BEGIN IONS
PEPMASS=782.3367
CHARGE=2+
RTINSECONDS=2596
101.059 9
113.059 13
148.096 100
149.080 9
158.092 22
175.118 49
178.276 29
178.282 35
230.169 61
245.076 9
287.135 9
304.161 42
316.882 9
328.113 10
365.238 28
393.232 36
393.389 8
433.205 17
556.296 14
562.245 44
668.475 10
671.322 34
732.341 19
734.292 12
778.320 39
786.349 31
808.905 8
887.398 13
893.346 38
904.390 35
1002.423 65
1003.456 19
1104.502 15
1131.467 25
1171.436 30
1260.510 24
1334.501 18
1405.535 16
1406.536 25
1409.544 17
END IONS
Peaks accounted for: 175.118 = y1, 304.161 = y2, 433.205 = y3, 562.245 = y4, 778.320 = y6, 893.346 = y7, 1171.436 = y9, 393.232 = b1, 556.296 = b2, 671.322 = b3, 786.349 = b4, 887.398 = b5, 1002.423 = b6, 1131.467 = b7, 1260.510 = b8, 158.092 = y1-NH3, 287.135 = y2-NH3, 365.238 = a1, 245.076 = internal-DE, 230.169 = intact tag
Shortlist:
1. [TMT6plex]-YYDDTDEEER (99%)
Monoisotopic mass: 1562.6576 Da
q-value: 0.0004
Observed mass: 1562.659 Da
Peptide ends: one end was not made by the enzyme

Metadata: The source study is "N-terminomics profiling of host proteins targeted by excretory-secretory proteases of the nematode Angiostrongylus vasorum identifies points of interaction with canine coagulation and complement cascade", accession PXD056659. Organisms in this study: Canis lupus familiaris and Angiostrongylus vasorum. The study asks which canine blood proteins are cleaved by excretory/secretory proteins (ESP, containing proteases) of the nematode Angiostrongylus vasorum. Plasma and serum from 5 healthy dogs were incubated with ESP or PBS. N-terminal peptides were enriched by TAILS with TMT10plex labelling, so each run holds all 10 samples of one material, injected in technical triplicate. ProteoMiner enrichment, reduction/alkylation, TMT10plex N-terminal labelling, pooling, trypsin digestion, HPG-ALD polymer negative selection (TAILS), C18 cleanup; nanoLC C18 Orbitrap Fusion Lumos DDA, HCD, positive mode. Sample conditions: material: serum; health: healthy; tmt channels: Angiostrongylus vasorum ESP-treated and PBS control, 5 dogs each; extract: post-polymer N-terminal peptides (TAILS). The protein sample was treated with trypsin for digestion. Instrument and fragmentation method: Orbitrap Fusion Lumos, HCD.